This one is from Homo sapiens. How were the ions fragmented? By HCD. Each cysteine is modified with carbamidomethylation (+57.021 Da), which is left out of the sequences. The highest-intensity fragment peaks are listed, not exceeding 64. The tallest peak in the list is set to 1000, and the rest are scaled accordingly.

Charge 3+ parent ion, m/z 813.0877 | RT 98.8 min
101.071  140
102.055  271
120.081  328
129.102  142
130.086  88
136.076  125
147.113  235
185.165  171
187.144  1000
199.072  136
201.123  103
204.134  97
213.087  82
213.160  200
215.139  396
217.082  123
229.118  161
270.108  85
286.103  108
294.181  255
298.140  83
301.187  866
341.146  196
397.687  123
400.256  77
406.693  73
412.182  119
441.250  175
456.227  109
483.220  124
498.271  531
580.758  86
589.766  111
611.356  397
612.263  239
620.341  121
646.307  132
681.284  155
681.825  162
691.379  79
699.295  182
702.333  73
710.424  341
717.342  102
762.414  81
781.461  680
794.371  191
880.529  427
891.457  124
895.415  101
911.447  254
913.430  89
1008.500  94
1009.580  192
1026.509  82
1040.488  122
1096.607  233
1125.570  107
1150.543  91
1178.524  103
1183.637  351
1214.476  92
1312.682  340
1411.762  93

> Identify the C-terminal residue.
K, that is, lysine.

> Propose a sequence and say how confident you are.
TLPDGAAAESLVESSEVAVIGFFK
Assignment confidence: 99%
Also possible: none

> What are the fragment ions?
187.144 a2+ | 781.461 y7+ | 498.271 y4+ | 880.529 y8+ | 611.356 y5+ | 215.139 b2+ | 1183.637 y11+ | 710.424 y6+ | 1312.682 y12+ | 120.081 F immonium | 102.055 E immonium | 294.181 y2+ | 147.113 y1+ | 1096.607 y10+ | 213.160 internal LV | 341.146 internal PDGA | 1009.580 y9+ | 441.250 y3+ | 185.165 internal LV-CO | 229.118 internal VE | 129.102 y1-H2O+ | 199.072 internal ES-H2O | 483.220 internal PDGAAA | 217.082 internal ES | 412.182 internal PDGAA | 1125.570 b12+ | 201.123 internal SL | 895.415 b10-H2O+ | 1008.500 b11-H2O+ | 913.430 b10+ | 130.086 y1-NH3+ | 270.108 internal PDG | 213.087 internal PD | 1026.509 b11+

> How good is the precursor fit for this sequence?
We calculate m/z 813.0881, so the error is -0.5 ppm.

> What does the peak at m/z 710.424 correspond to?
m/z 710.424: y6+, the last 6 residues (VIGFFK), charge 1+.

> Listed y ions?
y1, y2, y3, y4, y5, y6, y7, y8, y9, y10, y11 and y12.